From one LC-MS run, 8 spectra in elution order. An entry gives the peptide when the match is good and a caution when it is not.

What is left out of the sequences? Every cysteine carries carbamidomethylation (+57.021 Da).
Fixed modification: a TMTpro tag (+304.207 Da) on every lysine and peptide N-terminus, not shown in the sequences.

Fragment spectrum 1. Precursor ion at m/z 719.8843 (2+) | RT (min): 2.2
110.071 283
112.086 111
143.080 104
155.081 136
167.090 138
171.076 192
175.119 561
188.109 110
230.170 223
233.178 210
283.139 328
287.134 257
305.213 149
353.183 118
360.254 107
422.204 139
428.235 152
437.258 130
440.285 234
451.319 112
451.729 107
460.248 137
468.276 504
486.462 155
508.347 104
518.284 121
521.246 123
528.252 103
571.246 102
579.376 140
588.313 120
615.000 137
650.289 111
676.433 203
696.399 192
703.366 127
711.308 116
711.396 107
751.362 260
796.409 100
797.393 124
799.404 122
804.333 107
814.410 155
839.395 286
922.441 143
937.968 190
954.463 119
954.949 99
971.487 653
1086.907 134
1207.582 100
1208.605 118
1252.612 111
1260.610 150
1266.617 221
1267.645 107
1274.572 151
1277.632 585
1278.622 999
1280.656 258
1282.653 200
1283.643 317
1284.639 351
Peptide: YPGQTQGLDR (prob. 0.70)
Fragment matches:
112.086  immonium R-NH3
175.119  y1
305.213  intact tag
440.285  a1
460.248  y4
468.276  b1
588.313  y5
799.404  y7-H2O
954.463  y9-NH3
971.487  y9

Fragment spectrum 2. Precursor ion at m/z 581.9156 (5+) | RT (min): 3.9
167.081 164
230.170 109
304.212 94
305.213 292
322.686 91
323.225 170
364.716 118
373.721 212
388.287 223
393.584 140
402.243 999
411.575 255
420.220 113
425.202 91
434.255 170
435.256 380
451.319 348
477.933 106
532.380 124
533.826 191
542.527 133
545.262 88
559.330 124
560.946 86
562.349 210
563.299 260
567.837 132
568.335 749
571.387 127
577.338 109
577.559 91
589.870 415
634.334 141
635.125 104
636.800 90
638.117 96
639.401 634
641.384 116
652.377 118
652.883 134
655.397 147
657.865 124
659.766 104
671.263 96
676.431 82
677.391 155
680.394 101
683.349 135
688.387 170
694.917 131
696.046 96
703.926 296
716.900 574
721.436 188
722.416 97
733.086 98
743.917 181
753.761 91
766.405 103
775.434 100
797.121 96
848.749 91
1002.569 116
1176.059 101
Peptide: EEAKS[Phospho]PAEVKS[Phospho]PEK (prob. 0.98)
Modifications: phosphorylation on S5 and phosphorylation on S11
Cleavages seen: 6 of 13
Fragment matches:
305.213  intact tag
373.721  y4-H3PO4 2+
434.255  b1
451.319  y1
533.826  b4 2+
562.349  y2-H2O
563.299  b2
568.335  b5-H3PO4 2+
589.870  y5-H3PO4 2+
634.334  b3
639.401  y6-H3PO4 2+
652.377  b7-H3PO4 2+
652.883  b7-H3PO4 2+ isotope
688.387  y6 2+
703.926  y7-H3PO4 2+
716.900  b8-H3PO4 2+
743.917  y7-H2O 2+

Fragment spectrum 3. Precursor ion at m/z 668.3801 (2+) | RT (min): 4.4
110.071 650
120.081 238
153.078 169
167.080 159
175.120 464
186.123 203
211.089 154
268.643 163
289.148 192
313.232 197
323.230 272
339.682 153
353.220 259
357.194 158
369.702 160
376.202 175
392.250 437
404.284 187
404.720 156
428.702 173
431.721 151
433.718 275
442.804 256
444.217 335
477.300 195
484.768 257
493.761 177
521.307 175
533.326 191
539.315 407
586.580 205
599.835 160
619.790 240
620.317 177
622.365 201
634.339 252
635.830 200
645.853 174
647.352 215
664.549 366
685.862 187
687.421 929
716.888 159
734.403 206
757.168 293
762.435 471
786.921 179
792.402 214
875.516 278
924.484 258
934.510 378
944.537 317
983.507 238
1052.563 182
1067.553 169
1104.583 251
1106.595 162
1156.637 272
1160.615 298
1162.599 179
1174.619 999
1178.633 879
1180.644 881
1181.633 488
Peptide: SAADLISQAR (prob. 0.70)
Fragment matches:
175.120  y1
357.194  y3-NH3
392.250  b1
444.217  y4-NH3
687.421  y6
762.435  b5
875.516  b6
944.537  b7-H2O

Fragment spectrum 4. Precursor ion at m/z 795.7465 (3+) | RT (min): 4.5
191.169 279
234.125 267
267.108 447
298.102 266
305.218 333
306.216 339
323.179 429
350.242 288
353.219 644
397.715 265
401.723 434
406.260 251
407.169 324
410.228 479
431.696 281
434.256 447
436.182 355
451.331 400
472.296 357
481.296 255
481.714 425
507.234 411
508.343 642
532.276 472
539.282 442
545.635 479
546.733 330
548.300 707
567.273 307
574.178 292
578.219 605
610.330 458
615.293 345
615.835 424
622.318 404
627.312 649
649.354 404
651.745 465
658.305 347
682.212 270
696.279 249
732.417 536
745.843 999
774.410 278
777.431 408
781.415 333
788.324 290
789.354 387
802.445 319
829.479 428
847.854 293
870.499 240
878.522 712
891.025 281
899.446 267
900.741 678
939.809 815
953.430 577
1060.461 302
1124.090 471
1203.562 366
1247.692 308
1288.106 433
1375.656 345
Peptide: no confident match

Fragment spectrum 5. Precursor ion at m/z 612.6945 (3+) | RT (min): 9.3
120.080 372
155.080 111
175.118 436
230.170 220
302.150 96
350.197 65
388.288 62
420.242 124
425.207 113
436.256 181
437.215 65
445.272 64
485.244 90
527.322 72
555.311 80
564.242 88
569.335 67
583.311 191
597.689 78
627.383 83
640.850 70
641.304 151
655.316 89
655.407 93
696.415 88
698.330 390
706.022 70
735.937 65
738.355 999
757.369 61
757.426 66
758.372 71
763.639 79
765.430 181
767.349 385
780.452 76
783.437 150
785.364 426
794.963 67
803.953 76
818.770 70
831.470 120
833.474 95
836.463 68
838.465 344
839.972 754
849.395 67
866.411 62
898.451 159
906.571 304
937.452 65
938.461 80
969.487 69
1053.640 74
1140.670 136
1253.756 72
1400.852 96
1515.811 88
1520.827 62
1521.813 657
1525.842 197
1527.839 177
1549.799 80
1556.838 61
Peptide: none found

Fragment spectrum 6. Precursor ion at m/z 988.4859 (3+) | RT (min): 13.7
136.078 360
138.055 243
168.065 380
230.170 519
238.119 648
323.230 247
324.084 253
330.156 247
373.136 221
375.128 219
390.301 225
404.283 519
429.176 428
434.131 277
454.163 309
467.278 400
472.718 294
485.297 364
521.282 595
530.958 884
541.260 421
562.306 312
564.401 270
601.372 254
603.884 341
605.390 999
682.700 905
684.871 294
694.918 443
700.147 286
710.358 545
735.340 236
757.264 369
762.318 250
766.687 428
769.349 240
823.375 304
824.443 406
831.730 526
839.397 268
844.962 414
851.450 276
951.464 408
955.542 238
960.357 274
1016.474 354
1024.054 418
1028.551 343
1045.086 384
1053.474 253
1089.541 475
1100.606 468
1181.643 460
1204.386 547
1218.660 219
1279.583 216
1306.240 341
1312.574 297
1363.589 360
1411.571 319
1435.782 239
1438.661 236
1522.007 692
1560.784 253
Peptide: YIQDIYSCGEIVEHLEESTAFR (prob. 0.60)
Fragment matches:
136.078  immonium Y
710.358  y6
839.397  y7
1089.541  y9
1100.606  b6

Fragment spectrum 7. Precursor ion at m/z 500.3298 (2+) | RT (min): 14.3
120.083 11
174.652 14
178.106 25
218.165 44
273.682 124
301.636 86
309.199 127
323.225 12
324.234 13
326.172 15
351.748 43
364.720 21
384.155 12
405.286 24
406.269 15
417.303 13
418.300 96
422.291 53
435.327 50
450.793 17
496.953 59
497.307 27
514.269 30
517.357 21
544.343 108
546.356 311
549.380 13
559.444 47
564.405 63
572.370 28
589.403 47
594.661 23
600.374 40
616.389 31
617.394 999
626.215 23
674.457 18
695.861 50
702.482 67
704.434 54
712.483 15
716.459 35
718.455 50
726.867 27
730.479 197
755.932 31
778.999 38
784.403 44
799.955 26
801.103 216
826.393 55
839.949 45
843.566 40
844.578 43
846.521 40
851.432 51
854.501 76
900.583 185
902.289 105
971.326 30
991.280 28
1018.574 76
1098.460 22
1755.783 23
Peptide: not identified

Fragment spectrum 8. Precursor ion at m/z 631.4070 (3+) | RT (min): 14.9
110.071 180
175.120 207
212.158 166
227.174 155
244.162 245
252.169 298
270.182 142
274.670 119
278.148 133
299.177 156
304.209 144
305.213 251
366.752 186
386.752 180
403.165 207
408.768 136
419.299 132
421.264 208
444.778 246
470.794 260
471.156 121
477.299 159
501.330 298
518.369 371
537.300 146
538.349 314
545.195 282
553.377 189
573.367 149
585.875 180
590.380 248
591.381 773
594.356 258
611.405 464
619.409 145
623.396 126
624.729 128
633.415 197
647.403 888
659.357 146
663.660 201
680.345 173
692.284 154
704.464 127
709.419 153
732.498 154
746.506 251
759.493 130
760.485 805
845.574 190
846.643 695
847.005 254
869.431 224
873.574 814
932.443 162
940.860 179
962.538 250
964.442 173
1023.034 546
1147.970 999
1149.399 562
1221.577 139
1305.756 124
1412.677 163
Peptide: none found

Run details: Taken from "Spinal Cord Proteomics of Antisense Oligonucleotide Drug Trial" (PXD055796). The sample under study is from Homo sapiens. Conditions of this sample: run type: fraction series; material: spinal cord tissue; extract: high-pH reversed-phase peptide fraction; fraction: 62. The enzyme used for digestion was trypsin. Instrument = Orbitrap Astral; fragmentation = HCD.